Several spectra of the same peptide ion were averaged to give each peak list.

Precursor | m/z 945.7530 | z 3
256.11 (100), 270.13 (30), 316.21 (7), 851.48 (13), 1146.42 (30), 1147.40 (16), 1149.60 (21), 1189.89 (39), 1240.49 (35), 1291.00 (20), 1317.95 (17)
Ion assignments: b3 at 256.11 | y22^2 at 1189.89 | y23^2 at 1240.49 | y21^2 at 1146.42 | y24^2 at 1291.00 | y25-NH3^2 at 1317.95 | y6-H2O^2 at 316.21
First choice: SPATTSGDQITHQNAM(ox)QNSNSDTTQGK, probability 60%; anything else, probability 40%

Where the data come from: Sample from Zea mays. Fragmentation was done with HCD. Fragments were measured at unit resolution, so match them within 0.5 m/z.